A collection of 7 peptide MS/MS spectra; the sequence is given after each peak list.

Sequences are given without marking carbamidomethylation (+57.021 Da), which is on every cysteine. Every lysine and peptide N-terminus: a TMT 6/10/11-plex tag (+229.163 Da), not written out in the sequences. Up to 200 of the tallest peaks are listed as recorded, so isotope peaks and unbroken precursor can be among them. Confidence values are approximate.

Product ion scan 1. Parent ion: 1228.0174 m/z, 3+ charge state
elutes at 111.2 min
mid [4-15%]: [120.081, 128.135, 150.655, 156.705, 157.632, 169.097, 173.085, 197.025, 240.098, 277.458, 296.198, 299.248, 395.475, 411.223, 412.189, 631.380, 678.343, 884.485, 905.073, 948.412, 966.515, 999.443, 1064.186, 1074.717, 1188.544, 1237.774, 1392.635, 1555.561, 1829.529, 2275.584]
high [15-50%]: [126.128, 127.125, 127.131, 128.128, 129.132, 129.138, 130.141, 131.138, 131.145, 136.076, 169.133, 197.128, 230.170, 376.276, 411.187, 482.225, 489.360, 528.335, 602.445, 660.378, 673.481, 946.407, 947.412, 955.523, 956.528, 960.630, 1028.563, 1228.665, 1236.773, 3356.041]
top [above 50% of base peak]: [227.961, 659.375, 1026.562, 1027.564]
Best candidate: LGGAMPQAAPPTDAPVVDTAEQVYISSLALLK
Match confidence: highly likely
Close rivals: n/a
Calculated monoisotopic mass: 3681.0105 Da | Precursor error: +5.4 ppm | Share of listed intensity explained: 69% | Bond coverage: 11 of 31 | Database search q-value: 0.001
Peak annotations: tag reporter at 126.128, tag reporter at 127.125, tag reporter at 127.131, tag reporter at 128.128, tag reporter at 128.135, tag reporter at 129.132, tag reporter at 129.138, tag reporter at 130.141, tag reporter at 131.138, tag reporter at 131.145, immonium Y at 136.076, int AP at 169.097, int PV-CO at 169.133, int PV at 197.128, cleaved tag at 230.170, int PVV at 296.198, y1 at 376.276, int PPTD at 411.187, int PVVD at 411.223, int PPTD isotope at 412.189, int PPTDA at 482.225, y2 at 489.360, b4 at 528.335, y3 at 602.445, a5 at 631.380, b5 at 659.375, b5 isotope at 660.378, y4 at 673.481, b7 at 884.485, b8 at 955.523, b8 isotope at 956.528, y7 at 960.630, b9 at 1026.562, b9 isotope at 1027.564, b9 2nd isotope at 1028.563, y9 at 1236.773, y9 isotope at 1237.774

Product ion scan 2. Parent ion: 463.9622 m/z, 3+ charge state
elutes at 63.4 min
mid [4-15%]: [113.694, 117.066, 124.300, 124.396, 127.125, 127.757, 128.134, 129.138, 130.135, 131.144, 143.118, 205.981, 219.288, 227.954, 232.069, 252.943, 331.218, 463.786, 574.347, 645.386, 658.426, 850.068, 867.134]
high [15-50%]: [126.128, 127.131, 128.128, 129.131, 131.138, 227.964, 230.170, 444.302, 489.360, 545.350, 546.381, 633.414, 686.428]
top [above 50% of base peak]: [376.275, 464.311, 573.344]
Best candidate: TIEIASGLK
Match confidence: almost certain
Close rivals: n/a
Calculated monoisotopic mass: 1388.8645 Da | Precursor error: +0.2 ppm | Share of listed intensity explained: 70% | Bond coverage: 8 of 8 | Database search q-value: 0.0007
Peak annotations: tag reporter at 126.128, tag reporter at 127.125, tag reporter at 127.131, tag reporter at 128.128, tag reporter at 128.134, tag reporter at 129.131, tag reporter at 129.138, tag reporter at 130.135, tag reporter at 131.138, tag reporter at 131.144, cleaved tag at 230.170, b1 at 331.218, y1 at 376.275, b2 at 444.302, y2 at 489.360, a3 at 545.350, y3 at 546.381, b3 at 573.344, b3 isotope at 574.347, y4 at 633.414, b4 at 686.428

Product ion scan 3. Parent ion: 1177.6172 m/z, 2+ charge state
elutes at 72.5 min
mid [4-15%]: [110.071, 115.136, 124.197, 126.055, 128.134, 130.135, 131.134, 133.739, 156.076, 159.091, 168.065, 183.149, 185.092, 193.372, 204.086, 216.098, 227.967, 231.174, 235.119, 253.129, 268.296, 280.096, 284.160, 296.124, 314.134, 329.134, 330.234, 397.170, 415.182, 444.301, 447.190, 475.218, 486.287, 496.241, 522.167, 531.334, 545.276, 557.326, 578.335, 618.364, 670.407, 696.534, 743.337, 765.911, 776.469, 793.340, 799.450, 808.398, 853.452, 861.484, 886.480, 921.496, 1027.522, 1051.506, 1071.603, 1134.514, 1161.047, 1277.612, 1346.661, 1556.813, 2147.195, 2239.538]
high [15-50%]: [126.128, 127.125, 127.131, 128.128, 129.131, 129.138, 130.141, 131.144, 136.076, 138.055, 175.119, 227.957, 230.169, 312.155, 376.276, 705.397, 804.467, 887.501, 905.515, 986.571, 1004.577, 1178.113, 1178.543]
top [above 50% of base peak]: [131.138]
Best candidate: QQALESALQESSQFSDK
Match confidence: highly likely
Close rivals: n/a
Calculated monoisotopic mass: 2353.2167 Da | Precursor error: +1.3 ppm | Share of listed intensity explained: 44% | Bond coverage: 9 of 16 | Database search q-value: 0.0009
Peak annotations: tag reporter at 126.128, tag reporter at 127.125, tag reporter at 127.131, tag reporter at 128.128, tag reporter at 128.134, tag reporter at 129.131, tag reporter at 129.138, tag reporter at 130.135, tag reporter at 130.141, tag reporter at 131.134, tag reporter at 131.138, tag reporter at 131.144, cleaved tag at 230.169, cleaved tag isotope at 231.174, a1 at 330.234, y1 at 376.276, b2 at 486.287, b3 at 557.326, y3 at 578.335, b4 at 670.407, b5 at 799.450, y5 at 853.452, b6 at 886.480, y7 at 1027.522

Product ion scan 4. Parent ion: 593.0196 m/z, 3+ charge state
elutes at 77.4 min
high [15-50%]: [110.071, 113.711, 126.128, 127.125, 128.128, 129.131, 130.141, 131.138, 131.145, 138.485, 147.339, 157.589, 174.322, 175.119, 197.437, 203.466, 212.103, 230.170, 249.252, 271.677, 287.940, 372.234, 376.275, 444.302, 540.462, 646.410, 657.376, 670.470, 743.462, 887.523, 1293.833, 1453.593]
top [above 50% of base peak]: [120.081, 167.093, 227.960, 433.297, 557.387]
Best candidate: TIIICGFPNVGK
Match confidence: almost certain
Close rivals: n/a
Calculated monoisotopic mass: 1776.0374 Da | Precursor error: -0.2 ppm | Share of listed intensity explained: 61% | Bond coverage: 8 of 11 | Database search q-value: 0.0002
Peak annotations: immonium F at 120.081, tag reporter at 126.128, tag reporter at 127.125, tag reporter at 128.128, tag reporter at 129.131, tag reporter at 130.141, tag reporter at 131.138, tag reporter at 131.145, int PN at 212.103, cleaved tag at 230.170, y5^2 at 372.234, y1 at 376.275, y2 at 433.297, b2 at 444.302, b3 at 557.387, y4 at 646.410, b4 at 670.470, y5 at 743.462, b6 at 887.523

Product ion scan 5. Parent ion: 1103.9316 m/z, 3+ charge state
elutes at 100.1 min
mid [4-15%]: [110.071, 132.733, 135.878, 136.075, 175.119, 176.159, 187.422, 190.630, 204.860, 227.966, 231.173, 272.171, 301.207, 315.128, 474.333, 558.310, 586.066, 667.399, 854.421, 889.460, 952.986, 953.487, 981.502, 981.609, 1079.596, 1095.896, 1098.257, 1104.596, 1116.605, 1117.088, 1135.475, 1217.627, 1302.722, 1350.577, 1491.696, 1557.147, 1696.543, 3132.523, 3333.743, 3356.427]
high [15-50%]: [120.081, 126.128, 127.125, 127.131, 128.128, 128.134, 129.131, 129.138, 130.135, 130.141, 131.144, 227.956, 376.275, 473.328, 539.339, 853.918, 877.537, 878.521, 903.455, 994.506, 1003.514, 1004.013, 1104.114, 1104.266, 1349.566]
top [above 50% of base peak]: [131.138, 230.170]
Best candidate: AGECTEEEVDKVVTIISNPLQYK
Match confidence: almost certain
Close rivals: n/a
Calculated monoisotopic mass: 3308.7782 Da | Precursor error: -1.6 ppm | Share of listed intensity explained: 68% | Bond coverage: 12 of 22 | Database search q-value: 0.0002
Peak annotations: tag reporter at 126.128, tag reporter at 127.125, tag reporter at 127.131, tag reporter at 128.128, tag reporter at 128.134, tag reporter at 129.131, tag reporter at 129.138, tag reporter at 130.135, tag reporter at 130.141, tag reporter at 131.138, tag reporter at 131.144, immonium Y at 136.075, cleaved tag at 230.170, cleaved tag isotope at 231.173, b1 at 301.207, y1 at 376.275, y2 at 539.339, y3 at 667.399, b11^2 at 853.918, b11^2 isotope at 854.421, y5 at 877.537, b12^2 at 903.455, b13^2 at 952.986, b13^2 isotope at 953.487, b14-H2O^2 at 994.506, b14^2 at 1003.514, b14^2 isotope at 1004.013, prec-NH3^3 at 1098.257, b16^2 at 1116.605, b8 at 1135.475, b10 at 1349.566, b10 isotope at 1350.577

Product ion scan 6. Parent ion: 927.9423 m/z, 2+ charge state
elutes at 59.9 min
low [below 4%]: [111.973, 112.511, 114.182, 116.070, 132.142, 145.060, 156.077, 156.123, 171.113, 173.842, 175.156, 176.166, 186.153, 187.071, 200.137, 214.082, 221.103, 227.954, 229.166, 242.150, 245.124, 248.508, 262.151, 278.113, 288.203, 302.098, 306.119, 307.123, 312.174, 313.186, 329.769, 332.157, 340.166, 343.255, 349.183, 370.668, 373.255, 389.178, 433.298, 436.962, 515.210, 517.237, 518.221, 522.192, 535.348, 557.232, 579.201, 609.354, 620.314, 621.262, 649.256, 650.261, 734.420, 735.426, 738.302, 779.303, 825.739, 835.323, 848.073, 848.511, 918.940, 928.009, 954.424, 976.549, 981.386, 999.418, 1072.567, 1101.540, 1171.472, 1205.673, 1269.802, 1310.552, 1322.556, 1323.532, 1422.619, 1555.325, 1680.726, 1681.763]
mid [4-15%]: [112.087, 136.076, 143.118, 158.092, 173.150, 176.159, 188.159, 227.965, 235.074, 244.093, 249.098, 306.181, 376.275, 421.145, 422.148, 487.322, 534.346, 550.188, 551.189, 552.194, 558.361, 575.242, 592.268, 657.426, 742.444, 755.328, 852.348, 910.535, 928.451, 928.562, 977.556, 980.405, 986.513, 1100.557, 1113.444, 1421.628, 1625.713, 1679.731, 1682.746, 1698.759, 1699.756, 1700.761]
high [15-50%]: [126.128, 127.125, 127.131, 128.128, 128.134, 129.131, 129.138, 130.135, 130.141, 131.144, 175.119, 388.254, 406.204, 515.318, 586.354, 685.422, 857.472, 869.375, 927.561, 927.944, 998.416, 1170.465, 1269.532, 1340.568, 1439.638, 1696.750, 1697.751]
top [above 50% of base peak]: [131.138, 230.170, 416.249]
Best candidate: WVAVGDENYGEGSSR
Match confidence: almost certain
Close rivals: n/a
Calculated monoisotopic mass: 1853.8747 Da | Precursor error: -2.5 ppm | Share of listed intensity explained: 75% | Bond coverage: 13 of 14 | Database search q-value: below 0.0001
Peak annotations: immonium R-NH3 at 112.087, tag reporter at 126.128, tag reporter at 127.125, tag reporter at 127.131, tag reporter at 128.128, tag reporter at 128.134, tag reporter at 129.131, tag reporter at 129.138, tag reporter at 130.135, tag reporter at 130.141, tag reporter at 131.138, tag reporter at 131.144, tag reporter isotope at 132.142, immonium Y at 136.076, int VA-CO at 143.118, int GS at 145.060, y1-NH3 at 158.092, int VA at 171.113, y1 at 175.119, int GE at 187.071, cleaved tag at 230.170, int EN at 244.093, y2-NH3 at 245.124, y2 at 262.151, int NY at 278.113, int GDE at 302.098, y3-NH3 at 332.157, y3 at 349.183, a1 at 388.254, y4-NH3 at 389.178, y4 at 406.204, b1 at 416.249, a2 at 487.322, b2 at 515.318, y5-H2O at 517.237, y5-NH3 at 518.221, a3 at 558.361, y6-NH3 at 575.242, b3 at 586.354, y6 at 592.268, a4 at 657.426, b4 at 685.422, y7-NH3 at 738.302, b5 at 742.444, y7 at 755.328, y8-NH3 at 852.348, b6 at 857.472, y8 at 869.375, prec-H2O^2 at 918.940, prec^2 at 927.944, prec^2 isotope at 928.451, y9-H2O at 980.405, y9-NH3 at 981.386, b7 at 986.513, y9 at 998.416, y9 isotope at 999.418, a8 at 1072.567, b8 at 1100.557, y10 at 1113.444, y11 at 1170.465, y11 isotope at 1171.472, y12 at 1269.532, y13-H2O at 1322.556, y13-NH3 at 1323.532, y13 at 1340.568, y14-H2O at 1421.628, y14 at 1439.638

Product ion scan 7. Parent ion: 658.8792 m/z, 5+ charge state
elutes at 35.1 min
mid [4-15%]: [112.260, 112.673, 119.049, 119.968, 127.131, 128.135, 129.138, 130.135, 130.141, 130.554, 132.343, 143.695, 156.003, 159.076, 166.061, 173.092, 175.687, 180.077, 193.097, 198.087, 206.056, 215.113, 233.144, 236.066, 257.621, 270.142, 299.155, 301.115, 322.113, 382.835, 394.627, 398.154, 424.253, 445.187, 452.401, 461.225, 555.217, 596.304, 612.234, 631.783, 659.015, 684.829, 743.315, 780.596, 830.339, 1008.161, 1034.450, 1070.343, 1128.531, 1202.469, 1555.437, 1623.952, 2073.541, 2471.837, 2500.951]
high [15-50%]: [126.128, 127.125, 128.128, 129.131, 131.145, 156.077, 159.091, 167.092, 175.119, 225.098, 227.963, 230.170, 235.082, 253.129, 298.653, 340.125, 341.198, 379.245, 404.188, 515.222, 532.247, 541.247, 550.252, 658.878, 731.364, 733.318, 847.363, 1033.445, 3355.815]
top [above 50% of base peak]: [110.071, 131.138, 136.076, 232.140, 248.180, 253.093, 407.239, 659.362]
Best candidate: DHSTGGGNSGYADNNESNNHWNNSQGDGR
Match confidence: highly likely
Close rivals: n/a
Calculated monoisotopic mass: 3289.3593 Da | Precursor error: +0.1 ppm | Share of listed intensity explained: 46% | Bond coverage: 10 of 28 | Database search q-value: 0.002
Peak annotations: immonium H at 110.071, tag reporter at 126.128, tag reporter at 127.125, tag reporter at 127.131, tag reporter at 128.128, tag reporter at 128.135, tag reporter at 129.131, tag reporter at 129.138, tag reporter at 130.135, tag reporter at 130.141, tag reporter at 131.138, tag reporter at 131.145, immonium Y at 136.076, immonium W at 159.091, y1 at 175.119, y2-NH3 at 215.113, cleaved tag at 230.170, y2 at 232.140, y2 isotope at 233.144, y5-H2O^2 at 257.621, int ADN at 301.115, y4 at 404.188, y5-NH3 at 515.222, y5 at 532.247, b10-H2O^2 at 541.247, b10^2 at 550.252, b11^2 at 631.783, prec^5 at 658.878, y7 at 733.318, y13^2 at 743.315, y8-NH3 at 830.339, y8 at 847.363, y9 at 1033.445, y9 isotope at 1034.450

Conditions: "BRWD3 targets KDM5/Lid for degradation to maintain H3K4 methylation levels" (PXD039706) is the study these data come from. Source organism: Drosophila melanogaster. The study asks how the Cul4-DDB1 substrate receptor BRWD3 controls H3K4 methylation in Drosophila. Anti-HA immunoprecipitates from embryos expressing BRWD3-HA and from Oregon-R control embryos (three biological replicates each) were TMT-labelled, pooled and analysed together to find BRWD3 interactors. Protease used: trypsin. Which instrument and fragmentation? Orbitrap Fusion and HCD.